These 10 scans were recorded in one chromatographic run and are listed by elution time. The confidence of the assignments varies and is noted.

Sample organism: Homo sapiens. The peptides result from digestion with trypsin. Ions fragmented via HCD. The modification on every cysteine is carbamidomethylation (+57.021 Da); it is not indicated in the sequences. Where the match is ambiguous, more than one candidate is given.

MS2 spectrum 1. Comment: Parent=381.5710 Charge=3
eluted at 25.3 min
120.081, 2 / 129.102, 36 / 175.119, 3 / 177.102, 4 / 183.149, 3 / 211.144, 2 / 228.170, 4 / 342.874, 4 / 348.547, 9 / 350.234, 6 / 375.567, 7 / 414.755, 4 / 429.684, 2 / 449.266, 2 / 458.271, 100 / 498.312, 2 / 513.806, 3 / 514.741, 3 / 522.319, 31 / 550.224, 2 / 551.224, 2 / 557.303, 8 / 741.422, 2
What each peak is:
y1 +R: 175.119
y6^2+: 350.234
y7^2+ +E: 414.755
y8^2+ +S: 458.271
y9^2+ +K: 522.319
y9^3+: 348.547
b2 +VK: 228.170
y4-NH3: 498.312
y8-H2O^2+: 449.266
y9-NH3^2+: 513.806
b2-NH3: 211.144
precursor-H2O^3+: 375.567
Best candidate: VKSEAIIARR
Estimated confidence: 0.99
Not ruled out: nothing close

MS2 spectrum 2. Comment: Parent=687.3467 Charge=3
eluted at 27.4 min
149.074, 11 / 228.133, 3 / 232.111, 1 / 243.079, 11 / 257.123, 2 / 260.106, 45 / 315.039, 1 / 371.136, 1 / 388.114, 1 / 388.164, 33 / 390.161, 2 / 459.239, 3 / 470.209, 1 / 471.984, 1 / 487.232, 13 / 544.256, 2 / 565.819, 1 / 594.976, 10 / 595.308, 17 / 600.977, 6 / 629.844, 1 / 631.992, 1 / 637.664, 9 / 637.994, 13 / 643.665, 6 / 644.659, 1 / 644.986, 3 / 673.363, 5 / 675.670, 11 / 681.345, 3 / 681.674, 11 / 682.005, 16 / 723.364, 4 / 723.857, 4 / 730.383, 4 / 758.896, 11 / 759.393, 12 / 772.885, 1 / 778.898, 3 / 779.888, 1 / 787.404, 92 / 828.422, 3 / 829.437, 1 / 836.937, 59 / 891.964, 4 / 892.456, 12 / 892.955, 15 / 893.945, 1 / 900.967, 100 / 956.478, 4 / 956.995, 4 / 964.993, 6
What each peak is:
y10^2+: 565.819
y11^2+ +Q: 629.844
y12^2+ +S: 673.363
y13^2+ +N: 730.383
y14^2+ +G: 758.896
y15^2+ +G: 787.404
y16^2+ +V: 836.937
y17^2+ +Q: 900.967
y17^3+: 600.977
y18^2+ +Q: 964.993
y18^3+: 643.665
b2 +MQ: 260.106
b3 +Q: 388.164
b4 +V: 487.232
b5 +G: 544.256
y15-NH3^2+: 778.898
y16-NH3^2+: 828.422
y17-H2O^2+: 891.964
y17-NH3^2+: 892.456
y18-NH3^2+: 956.478
b2-NH3: 243.079
b3-NH3: 371.136
b4-NH3: 470.209
a2: 232.111
a4: 459.239
precursor-H2O^3+: 681.345
precursor-NH3^3+: 681.674
QV internal: 228.133
QQ internal: 257.123
precursor-NH3^3+ 13C: 682.005
y14^2+ 13C: 759.393
y17-NH3^2+ 13C: 892.955
Best candidate: MQQVGGNSQTESSLPGRRK
Estimated confidence: 0.99
Not ruled out: nothing close

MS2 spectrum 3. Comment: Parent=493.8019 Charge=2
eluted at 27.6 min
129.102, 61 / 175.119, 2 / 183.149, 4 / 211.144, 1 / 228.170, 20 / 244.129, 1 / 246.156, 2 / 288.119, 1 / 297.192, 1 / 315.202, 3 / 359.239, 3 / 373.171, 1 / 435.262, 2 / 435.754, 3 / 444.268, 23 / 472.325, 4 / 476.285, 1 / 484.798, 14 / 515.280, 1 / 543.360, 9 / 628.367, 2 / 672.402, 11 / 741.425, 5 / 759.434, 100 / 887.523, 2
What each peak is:
y1 +R: 175.119
y2 +A: 246.156
y3 +I: 359.239
y4 +I: 472.325
y5 +A: 543.360
y6 +E: 672.402
y7 +S: 759.434
y8 +K: 887.523
y8^2+: 444.268
b2 +VK: 228.170
b3 +S: 315.202
b5 +EA: 515.280
b6 +I: 628.367
y7-H2O: 741.425
y8-H2O^2+: 435.262
y8-NH3^2+: 435.754
b2-NH3: 211.144
b3-H2O: 297.192
precursor-H2O^2+: 484.798
SEA internal: 288.119
Best candidate: VKSEAIIAR
Estimated confidence: 0.99
Not ruled out: nothing close

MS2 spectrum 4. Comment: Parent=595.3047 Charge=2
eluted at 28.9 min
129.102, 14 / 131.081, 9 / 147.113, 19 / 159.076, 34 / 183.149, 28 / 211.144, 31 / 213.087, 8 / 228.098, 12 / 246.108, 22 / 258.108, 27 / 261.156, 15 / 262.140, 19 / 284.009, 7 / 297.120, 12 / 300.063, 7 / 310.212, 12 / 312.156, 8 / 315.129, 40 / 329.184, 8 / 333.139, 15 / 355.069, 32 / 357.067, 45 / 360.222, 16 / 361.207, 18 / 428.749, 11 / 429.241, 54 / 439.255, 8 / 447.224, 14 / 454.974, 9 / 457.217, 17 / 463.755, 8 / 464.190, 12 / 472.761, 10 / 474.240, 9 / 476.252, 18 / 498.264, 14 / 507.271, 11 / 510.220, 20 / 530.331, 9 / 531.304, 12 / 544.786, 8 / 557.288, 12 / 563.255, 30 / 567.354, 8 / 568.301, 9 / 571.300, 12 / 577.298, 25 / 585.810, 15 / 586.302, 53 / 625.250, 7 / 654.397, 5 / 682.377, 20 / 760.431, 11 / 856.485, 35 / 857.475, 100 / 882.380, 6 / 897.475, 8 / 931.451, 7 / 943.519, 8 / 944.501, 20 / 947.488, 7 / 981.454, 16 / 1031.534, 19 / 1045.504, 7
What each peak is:
y1 +K: 147.113
y2 +N: 261.156
y3 +V: 360.222
y5 +GI: 530.331
y7 +TQ(deam): 760.431
y8 +P: 857.475
y8^2+: 429.241
y9 +S: 944.501
y9^2+: 472.761
y10 +S: 1031.534
y11^2+ +G: 544.786
b2 +TG: 159.076
b3 +S: 246.108
b4 +S: 333.139
y1-H2O: 129.102
y9-H2O^2+: 463.755
y10-H2O^2+: 507.271
b3-H2O: 228.098
b4-H2O: 315.129
a2: 131.081
precursor-H2O^2+: 586.302
Best candidate: TGSSPTQ(deam)GIVNK
Estimated confidence: 0.55
Not ruled out: TGSSPTQGIVN(deam)K - 0.45
Positional isomers that this scan does not fully resolve.

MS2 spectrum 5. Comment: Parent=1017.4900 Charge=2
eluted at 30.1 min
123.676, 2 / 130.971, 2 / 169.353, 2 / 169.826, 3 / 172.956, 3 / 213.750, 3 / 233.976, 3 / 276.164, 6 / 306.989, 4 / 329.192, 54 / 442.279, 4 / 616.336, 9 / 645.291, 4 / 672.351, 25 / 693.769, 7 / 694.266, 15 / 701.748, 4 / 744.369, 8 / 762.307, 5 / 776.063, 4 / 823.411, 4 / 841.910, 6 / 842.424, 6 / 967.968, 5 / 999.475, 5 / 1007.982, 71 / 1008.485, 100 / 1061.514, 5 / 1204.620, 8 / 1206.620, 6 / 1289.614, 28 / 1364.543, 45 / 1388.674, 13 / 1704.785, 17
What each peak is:
y3 +PGR: 329.192
y4 +L: 442.279
y6 +SS: 616.336
y10: 1061.514
y14: 1388.674
b12: 1289.614
b12^2+: 645.291
precursor-H2O^2+: 1008.485
Best candidate: (carb)-SKMQQVGGNSQTESSLPGR
Estimated confidence: 0.90
Not ruled out: nothing close

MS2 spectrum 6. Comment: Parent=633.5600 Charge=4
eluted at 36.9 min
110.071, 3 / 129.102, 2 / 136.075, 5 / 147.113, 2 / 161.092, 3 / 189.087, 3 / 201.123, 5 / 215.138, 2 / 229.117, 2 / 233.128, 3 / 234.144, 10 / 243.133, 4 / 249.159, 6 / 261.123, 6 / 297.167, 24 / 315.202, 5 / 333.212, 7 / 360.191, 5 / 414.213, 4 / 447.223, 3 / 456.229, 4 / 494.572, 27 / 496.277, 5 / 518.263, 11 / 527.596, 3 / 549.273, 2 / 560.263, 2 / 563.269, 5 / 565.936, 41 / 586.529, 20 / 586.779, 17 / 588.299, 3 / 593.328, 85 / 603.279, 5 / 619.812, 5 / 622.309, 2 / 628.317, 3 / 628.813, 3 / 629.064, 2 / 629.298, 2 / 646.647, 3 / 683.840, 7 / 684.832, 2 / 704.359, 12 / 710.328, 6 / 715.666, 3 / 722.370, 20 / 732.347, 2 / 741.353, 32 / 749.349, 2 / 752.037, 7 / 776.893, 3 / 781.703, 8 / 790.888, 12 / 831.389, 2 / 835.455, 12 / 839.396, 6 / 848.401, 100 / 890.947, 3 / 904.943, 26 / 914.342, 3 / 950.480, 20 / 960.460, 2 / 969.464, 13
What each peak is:
y1 +K: 147.113
y2 +S: 234.144
y3 +V: 333.212
y4 +Y: 496.277
y5 +P: 593.328
y5^2+: 297.167
y6 +E: 722.370
y7 +I: 835.455
y8 +D: 950.480
y19^3+: 752.037
b3 +LYH: 414.213
b5 +AH: 622.309
b9^2+: 563.269
b10^2+ +L: 619.812
b11^2+ +Q: 683.840
b11^3+: 456.229
b12^2+ +D: 741.353
b12^3+: 494.572
b13^2+ +V: 790.888
b13^3+: 527.596
b14^2+ +D: 848.401
b14^3+: 565.936
b15^2+ +I: 904.943
b16^2+ +E: 969.464
b16^3+: 646.647
y1-H2O: 129.102
y3-H2O: 315.202
y6-H2O: 704.359
b12-H2O^2+: 732.347
b14-H2O^2+: 839.396
b16-H2O^2+: 960.460
a2: 249.159
precursor-H2O^4+: 628.813
precursor-NH3^4+: 629.064
DI-CO internal: 201.123
IE-CO internal: 215.138
DI internal: 229.117
PY-CO internal: 233.128
IE internal: 243.133
PY internal: 261.123
PYV internal: 360.191
PYVS internal: 447.223
imm H: 110.071
imm Y: 136.075
Best candidate: LYHAHTHQHLQDVDIEPYVSK as its M+1 isotope
Estimated confidence: 0.90
Not ruled out: nothing close

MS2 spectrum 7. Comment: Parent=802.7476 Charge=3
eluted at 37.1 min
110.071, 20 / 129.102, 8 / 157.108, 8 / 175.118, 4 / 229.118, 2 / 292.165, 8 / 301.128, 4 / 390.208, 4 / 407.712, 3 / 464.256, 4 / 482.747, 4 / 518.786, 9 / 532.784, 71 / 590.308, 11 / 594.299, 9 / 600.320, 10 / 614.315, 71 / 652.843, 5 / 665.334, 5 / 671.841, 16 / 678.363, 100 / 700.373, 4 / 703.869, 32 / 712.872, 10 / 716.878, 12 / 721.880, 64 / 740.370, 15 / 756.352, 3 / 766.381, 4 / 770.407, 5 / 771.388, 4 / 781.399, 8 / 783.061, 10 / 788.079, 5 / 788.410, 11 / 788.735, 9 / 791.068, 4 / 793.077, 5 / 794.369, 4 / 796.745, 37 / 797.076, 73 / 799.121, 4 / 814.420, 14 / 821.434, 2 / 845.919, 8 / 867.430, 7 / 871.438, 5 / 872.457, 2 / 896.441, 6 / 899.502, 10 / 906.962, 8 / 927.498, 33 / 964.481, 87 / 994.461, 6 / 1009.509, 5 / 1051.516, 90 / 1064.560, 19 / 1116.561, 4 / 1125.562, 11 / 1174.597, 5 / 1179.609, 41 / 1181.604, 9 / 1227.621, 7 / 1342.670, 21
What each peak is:
y1 +R: 175.118
y3 +SQ: 390.208
y5 +GF: 594.299
y6 +A: 665.334
y7 +T: 766.381
y8 +T: 867.430
y9 +P: 964.481
y9^2+: 482.747
y10 +S: 1051.516
y11 +K: 1179.609
y11^2+: 590.308
y12 +Y: 1342.670
y12^2+: 671.841
y13^2+ +H: 740.370
y20^2+: 1125.562
b6: 700.373
b7 +N: 814.420
b7^2+: 407.712
b8 +I: 927.498
b8^2+: 464.256
b9 +H: 1064.560
b9^2+: 532.784
b10 +Y: 1227.621
b10^2+: 614.315
b11^2+ +K: 678.363
b12^2+ +S: 721.880
b13^2+ +P: 770.407
b16^2+ +TTA: 906.962
b20^2+: 1116.561
y1-H2O: 157.108
b12-H2O^2+: 712.872
a8: 899.502
precursor-H2O^3+: 796.745
precursor-NH3^3+: 797.076
YK internal: 292.165
HY internal: 301.128
imm H: 110.071
Best candidate: RPYPSVNIHYKSPTTAGFSQR
Estimated confidence: 0.99
Not ruled out: nothing close

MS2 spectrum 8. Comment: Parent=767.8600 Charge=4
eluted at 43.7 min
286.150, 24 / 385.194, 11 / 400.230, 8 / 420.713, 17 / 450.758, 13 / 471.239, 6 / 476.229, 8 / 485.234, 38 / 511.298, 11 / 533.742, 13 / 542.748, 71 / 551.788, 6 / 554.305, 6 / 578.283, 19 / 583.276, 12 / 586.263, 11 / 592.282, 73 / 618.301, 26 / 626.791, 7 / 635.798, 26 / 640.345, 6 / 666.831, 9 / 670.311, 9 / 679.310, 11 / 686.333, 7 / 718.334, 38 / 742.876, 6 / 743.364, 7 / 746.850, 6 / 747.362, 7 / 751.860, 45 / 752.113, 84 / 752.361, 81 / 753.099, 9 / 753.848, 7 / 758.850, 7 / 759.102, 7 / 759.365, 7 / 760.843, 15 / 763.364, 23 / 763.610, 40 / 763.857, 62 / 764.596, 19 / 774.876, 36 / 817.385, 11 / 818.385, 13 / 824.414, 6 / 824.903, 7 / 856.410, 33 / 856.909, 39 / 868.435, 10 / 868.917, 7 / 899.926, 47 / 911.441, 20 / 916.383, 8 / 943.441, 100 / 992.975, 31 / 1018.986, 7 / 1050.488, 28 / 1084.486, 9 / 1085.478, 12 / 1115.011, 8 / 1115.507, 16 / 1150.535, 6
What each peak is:
y12^2+: 718.334
y13^2+ +L: 774.876
y14^2+ +Y: 856.410
y15^2+ +S: 899.926
y16^2+ +S: 943.441
y17^2+ +V: 992.975
y18^2+ +D: 1050.488
y19^2+ +E: 1115.011
y20^2+ +A: 1150.535
b2 +RE: 286.150
b4 +PK: 511.298
b5 +E: 640.345
b6^2+ +E: 385.194
b7^2+ +A: 420.713
b8^2+ +E: 485.234
b9 +D: 1084.486
b9^2+: 542.748
b10^2+ +V: 592.282
b11^2+ +S: 635.798
b12^2+ +S: 679.310
b13^2+ +Y: 760.843
b14^2+ +L: 817.385
b6-NH3: 752.361
b8-H2O^2+: 476.229
b9-H2O^2+: 533.742
b10-H2O^2+: 583.276
b11-H2O^2+: 626.791
b12-H2O^2+: 670.311
precursor-H2O^4+: 763.364
precursor-NH3^4+: 763.610
precursor-NH3^4+ 13C: 763.857
y14^2+ 13C: 856.909
y19^2+ 13C: 1115.507
Best candidate: REPKEEAEDVSSYLCTESDKIPMAQR
Estimated confidence: 0.90
Not ruled out: nothing close

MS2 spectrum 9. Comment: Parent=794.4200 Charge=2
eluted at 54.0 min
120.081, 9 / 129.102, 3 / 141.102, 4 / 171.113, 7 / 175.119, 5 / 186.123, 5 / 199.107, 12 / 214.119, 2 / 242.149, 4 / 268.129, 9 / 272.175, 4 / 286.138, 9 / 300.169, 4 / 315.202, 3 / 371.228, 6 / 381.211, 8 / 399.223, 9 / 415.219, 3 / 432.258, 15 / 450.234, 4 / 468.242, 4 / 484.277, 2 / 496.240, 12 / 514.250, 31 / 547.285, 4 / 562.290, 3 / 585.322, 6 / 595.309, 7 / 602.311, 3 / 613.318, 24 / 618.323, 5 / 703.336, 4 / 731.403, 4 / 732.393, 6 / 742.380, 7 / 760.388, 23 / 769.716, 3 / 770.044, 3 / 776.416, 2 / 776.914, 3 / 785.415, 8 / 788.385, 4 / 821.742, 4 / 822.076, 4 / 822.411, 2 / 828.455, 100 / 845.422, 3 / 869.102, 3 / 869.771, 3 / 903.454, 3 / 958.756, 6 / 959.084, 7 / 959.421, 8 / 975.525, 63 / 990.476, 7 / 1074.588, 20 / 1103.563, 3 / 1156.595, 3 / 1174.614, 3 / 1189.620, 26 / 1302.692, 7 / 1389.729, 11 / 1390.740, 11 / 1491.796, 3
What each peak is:
y1 +R: 175.119
y4 +GTV: 432.258
y5 +D: 547.285
y6 +A: 618.323
y7 +L: 731.403
y8 +P: 828.455
y9 +F: 975.525
y10 +V: 1074.588
y11 +N(deam): 1189.620
y11^2+: 595.309
y12 +L: 1302.692
y13 +S: 1389.729
b2 +PT: 199.107
b3 +S: 286.138
b4 +L: 399.223
b5 +N(deam): 514.250
b6 +V: 613.318
b7 +F: 760.388
b11: 1156.595
b3-H2O: 268.129
b4-H2O: 381.211
b5-H2O: 496.240
b7-H2O: 742.380
a2: 171.113
a4: 371.228
a6: 585.322
a7: 732.393
precursor-H2O^2+: 785.415
SLN(deam)V internal: 415.219
imm F: 120.081
y13 13C: 1390.740
Best candidate: PTSLN(deam)VFPLADGTVR
Estimated confidence: 0.99
Not ruled out: nothing close

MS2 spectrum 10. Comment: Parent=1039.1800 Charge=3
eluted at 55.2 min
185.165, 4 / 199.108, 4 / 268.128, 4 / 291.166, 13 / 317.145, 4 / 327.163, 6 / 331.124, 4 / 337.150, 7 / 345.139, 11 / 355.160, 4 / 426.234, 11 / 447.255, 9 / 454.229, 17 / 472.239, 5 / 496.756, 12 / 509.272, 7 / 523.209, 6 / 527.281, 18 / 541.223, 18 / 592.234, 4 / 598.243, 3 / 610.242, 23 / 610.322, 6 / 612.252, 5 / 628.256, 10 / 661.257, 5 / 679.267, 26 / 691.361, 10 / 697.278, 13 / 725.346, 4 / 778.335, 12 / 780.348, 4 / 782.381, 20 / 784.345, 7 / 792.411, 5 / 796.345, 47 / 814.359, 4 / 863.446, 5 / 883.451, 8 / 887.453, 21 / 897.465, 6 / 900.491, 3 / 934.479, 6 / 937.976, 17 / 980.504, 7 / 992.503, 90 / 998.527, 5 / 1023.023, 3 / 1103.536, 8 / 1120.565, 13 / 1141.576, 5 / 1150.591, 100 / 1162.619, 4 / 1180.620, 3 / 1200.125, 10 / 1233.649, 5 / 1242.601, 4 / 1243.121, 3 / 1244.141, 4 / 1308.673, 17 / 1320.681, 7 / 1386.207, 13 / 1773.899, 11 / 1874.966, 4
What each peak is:
y3 +GSK: 291.166
y5 +GV: 447.255
y6 +Y: 610.322
y7 +D: 725.346
y10 +PLG: 992.503
y10^2+: 496.756
y11 +Q: 1120.565
y12 +L: 1233.649
y13 +S: 1320.681
y17: 1773.899
y17^2+: 887.453
y18^2+ +T: 937.976
y20^2+ +AV: 1023.023
y23^2+ +PSA: 1150.591
y24^2+ +V: 1200.125
y28^2+: 1386.207
b3 +(ac)-SNT: 345.139
y11-NH3: 1103.536
y23-H2O^2+: 1141.576
a3: 317.145
TP internal: 199.108
PSAA internal: 327.163
NES internal: 331.124
TPLN internal: 426.234
PLNE internal: 454.229
PTSSV internal: 472.239
PSAAVT internal: 527.281
Best candidate: (ac)-SNTPTSSVPSAAVTPLNESLQPLGDYGVGSK
Estimated confidence: 0.99
Not ruled out: nothing close